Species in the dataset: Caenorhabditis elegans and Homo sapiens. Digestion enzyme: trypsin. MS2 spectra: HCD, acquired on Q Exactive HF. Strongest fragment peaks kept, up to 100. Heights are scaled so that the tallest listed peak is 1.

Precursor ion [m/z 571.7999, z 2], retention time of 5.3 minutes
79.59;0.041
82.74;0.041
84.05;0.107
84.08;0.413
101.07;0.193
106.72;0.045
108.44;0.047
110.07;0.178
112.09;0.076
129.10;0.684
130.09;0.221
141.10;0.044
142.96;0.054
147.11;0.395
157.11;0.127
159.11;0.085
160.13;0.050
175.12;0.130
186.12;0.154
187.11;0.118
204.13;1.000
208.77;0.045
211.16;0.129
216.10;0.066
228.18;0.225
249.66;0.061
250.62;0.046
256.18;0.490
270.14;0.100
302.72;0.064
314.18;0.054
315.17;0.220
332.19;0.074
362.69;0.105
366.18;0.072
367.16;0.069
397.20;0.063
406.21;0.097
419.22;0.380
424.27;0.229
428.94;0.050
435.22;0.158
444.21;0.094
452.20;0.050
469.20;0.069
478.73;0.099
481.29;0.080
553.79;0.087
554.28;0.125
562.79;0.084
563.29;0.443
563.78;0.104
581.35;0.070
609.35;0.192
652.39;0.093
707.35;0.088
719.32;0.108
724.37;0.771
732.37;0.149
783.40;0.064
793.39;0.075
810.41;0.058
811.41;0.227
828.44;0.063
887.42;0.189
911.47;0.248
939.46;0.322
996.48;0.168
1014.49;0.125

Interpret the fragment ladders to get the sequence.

Precursor m/z 571.7999 at 2+ works out to 1141.585 Da neutral mass.

The y ladder begins at 19.018 (water plus a proton) and is read from the C-terminus:
y1 147.11: +128.09 = K
y2 204.13: +57.02 = G
y3 332.19: +128.06 = Q
y4 419.22: +87.03 = S
y 719.32: +300.10 = a stretch that the mass alone does not identify
y 887.42: +168.10 = tentatively A + P, order unknown
Subtract the last y ion from the whole peptide (MH+): 255.17 = tentatively R + V, order unknown

b series, read from the N-terminus, starting from a proton (1.007):
b2 256.18: +255.17 = tentatively R + V, order unknown
b4 424.27: +168.09 = tentatively A + P, order unknown
b5 481.29: +57.02 = G
b6 609.35: +128.06 = Q
b7 724.37: +115.02 = D
b8 811.41: +87.04 = S
b9 939.46: +128.05 = Q
b10 996.48: +57.02 = G
From the last b ion to the whole peptide (MH+ - H2O): 128.10 = K

What the steps support is (255.17 Da)(168.09 Da)GQDSQGK; they leave the rest open.

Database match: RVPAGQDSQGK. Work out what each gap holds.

Gap 255.17 -> RV (255.170)
Gap 168.09 -> PA (168.090)
Peptide mass: 1141.584 Da (calculated).

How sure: very strong, 99%
Peaks accounted for: imm Q-NH3 = 84.05, imm K-NH3 = 84.08, imm Q = 101.07, imm R-NH3 = 112.09, y1-H2O+ = 129.10, y1-NH3+ = 130.09, y1+ = 147.11, y2-H2O+ = 186.12, y2-NH3+ = 187.11, y2+ = 204.13, internal SQ = 216.10, a2+ = 228.18, b2+ = 256.18, y3-H2O+ = 314.18, y3-NH3+ = 315.17, y3+ = 332.19, b7++ = 362.69, b8-H2O++ = 397.20, b8++ = 406.21, y4+ = 419.22, b4+ = 424.27, y9-H2O++ = 435.22, y9++ = 444.21, internal PAGQD = 469.20, b5+ = 481.29, prec-H2O++ = 562.79, prec-NH3++ = 563.29, a6+ = 581.35, b6+ = 609.35, b7-NH3+ = 707.35, y7+ = 719.32, b7+ = 724.37, b8-H2O+ = 793.39, b8+ = 811.41, y9+ = 887.42, a9+ = 911.47, b9+ = 939.46, b10+ = 996.48